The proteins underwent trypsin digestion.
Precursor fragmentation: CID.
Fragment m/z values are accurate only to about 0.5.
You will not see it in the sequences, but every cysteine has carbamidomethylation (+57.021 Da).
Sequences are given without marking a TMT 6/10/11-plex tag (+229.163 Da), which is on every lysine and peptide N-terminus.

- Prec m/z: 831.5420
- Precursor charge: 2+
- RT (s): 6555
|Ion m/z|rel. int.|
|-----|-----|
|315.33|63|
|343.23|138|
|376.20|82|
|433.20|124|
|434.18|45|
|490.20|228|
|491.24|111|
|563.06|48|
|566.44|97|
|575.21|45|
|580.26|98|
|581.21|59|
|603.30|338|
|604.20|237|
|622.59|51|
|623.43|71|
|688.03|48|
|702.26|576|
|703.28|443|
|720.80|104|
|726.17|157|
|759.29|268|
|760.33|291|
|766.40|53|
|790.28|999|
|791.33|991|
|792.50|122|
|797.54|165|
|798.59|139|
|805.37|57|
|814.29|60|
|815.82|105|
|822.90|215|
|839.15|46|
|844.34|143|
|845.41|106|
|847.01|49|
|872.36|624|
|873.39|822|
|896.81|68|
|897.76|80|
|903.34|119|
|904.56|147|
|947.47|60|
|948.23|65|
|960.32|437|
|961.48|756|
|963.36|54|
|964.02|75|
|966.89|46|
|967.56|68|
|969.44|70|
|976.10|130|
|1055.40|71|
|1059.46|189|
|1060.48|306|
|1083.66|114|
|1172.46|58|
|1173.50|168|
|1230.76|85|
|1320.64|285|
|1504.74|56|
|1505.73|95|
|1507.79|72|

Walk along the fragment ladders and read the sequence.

The precursor's neutral mass is 1661.069 Da, given m/z 831.5420 and charge 2+.

y series from the C-terminal end, starting value H2O + H+ (19.018):
y1 376.20: +357.18 = K(+229.16)
y2 433.20: +57.00 = G
y3 580.26: +147.06 = F
y5 790.28: +210.02 = perhaps L/I + P (order unknown)
y6 903.34: +113.06 = L/I
y7 960.32: +56.98 = G
y8 1059.46: +99.14 = V
y9 1172.46: +113.00 = L/I
From the last y ion to the whole peptide (MH+): 489.62 = perhaps E + M, or F + L/I, or L/I + M(+15.99), or P + Y, after taking off the terminal +229.16 (order unknown)

b series, read from the N-terminus, beginning at a proton (1.007):
b2 490.20: +489.19 = perhaps E + M, or F + L/I, or L/I + M(+15.99), or P + Y, after taking off the terminal +229.16 (order unknown)
b3 603.30: +113.10 = L/I
b4 702.26: +98.96 = V
b5 759.29: +57.03 = G
b6 872.36: +113.07 = L/I
b7 969.44: +97.08 = P

Given the precursor mass, the b ion at 969.44 and the y ion at 580.26 break bonds that are 113.38 apart: L/I

What the steps support is [489.19 Da]LVGLPLFGK; they leave the rest open. Leu and Ile weigh the same, so both are written L.

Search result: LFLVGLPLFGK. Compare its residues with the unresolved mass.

The gap of 489.19 is (tmt)-LF, calculated 489.315.
Its calculated mass is 1661.069 Da, and the precursor gives 1661.069.

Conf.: 99%
Interpreted peaks:
ion	m/z
y1	376.20
y2	433.20
y2 M+1	434.18
b2	490.20
y3-NH3	563.06
a3	575.21
y3	580.26
b3	603.30
b4	702.26
b5	759.29
y5	790.28
b6	872.36
y6	903.34
y7	960.32
b7	969.44
y8	1059.46
y9	1172.46